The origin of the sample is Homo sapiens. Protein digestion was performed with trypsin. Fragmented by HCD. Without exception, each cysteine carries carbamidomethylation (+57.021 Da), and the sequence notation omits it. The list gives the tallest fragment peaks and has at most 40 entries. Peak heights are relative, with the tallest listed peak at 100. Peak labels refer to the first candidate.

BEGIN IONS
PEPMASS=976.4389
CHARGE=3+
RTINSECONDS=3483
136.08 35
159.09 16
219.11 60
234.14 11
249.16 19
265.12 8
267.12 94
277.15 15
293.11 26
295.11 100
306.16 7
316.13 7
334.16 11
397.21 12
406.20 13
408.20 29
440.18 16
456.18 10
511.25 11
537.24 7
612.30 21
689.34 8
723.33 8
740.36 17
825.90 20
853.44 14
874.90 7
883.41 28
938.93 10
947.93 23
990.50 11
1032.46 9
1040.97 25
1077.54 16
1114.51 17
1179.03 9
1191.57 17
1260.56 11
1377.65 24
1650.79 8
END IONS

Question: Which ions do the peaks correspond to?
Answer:
136.08	immonium Y
159.09	immonium W
234.14	y(2)
249.16	internal-IY-28
265.12	internal-YE-28
267.12	a(2)
277.15	internal-IY
293.11	internal-YE
295.11	b(2)
306.16	internal-FW-28
316.13	internal-WE
334.16	internal-FW
397.21	y(3)
406.20	internal-IYE
408.20	b(3)
440.18	internal-YEF
511.25	y(4)
537.24	internal-MIYE
612.30	y(5)
689.34	y(11)^2
723.33	y(6)-17
740.36	y(6)
825.90	y(14)^2
853.44	y(7)
874.90	y(15)-17^2
883.41	y(15)^2
938.93	y(16)-18^2
947.93	y(16)^2
990.50	y(8)
1032.46	y(17)-17^2
1040.97	y(17)^2
1077.54	y(9)
1114.51	y(18)^2
1179.03	y(19)^2
1191.57	y(10)
1260.56	y(20)^2
1377.65	y(11)
1650.79	y(14)

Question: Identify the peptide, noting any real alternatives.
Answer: YMIYEFWEN[+0.9840]SSVWNSHLQTNYSK, probability 99%